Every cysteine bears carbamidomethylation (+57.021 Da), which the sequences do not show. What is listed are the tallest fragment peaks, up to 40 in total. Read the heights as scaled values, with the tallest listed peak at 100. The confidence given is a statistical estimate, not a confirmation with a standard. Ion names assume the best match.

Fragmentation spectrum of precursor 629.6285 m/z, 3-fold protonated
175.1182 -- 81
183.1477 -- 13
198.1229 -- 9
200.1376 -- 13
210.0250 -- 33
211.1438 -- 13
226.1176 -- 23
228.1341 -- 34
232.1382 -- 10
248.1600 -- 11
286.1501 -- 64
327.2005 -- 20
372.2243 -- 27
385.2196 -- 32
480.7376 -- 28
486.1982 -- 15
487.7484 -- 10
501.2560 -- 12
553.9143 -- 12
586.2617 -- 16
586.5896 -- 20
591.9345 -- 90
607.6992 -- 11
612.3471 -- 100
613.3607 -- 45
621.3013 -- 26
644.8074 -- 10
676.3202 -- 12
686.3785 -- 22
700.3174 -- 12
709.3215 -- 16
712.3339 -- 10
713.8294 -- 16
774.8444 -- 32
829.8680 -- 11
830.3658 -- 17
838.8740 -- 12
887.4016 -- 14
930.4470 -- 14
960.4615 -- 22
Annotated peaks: 372.2243: y3; 686.3785: y6; 930.4470: y8; 501.2560: y9^2; 644.8074: y12^2; 709.3215: y13^2; 774.8444: y14^2; 838.8740: y15^2; 887.4016: y16^2; 591.9345: y16^3; 211.1438: b2; 612.3471: y5-NH3; 700.3174: y13-H2O^2; 829.8680: y15-H2O^2; 830.3658: y15-NH3^2; 183.1477: a2; 486.1982: internal PQME
Peptide call: LPQMETEGADEGKEPQK [99%]
Modifications: none | Elemental formula: C78H127N21O31S | Calculated mass: 1885.8728 Da | Mass error: -4.8 ppm | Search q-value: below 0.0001 | Observed mass: 1885.864 Da | Order not shown by the fragments: T6-G8, D10-E11, G12-E14, P15-K17

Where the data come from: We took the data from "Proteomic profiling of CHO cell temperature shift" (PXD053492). The sample was sourced from Cricetulus griseus. Experimental condition: strain: CHO-K1 (monoclonal antibody producing); material: cells; medium: SFM-II; treatment: temperature shift to 31 °C. Enzymatic digestion was performed using trypsin. Measured on Orbitrap Eclipse (HCD).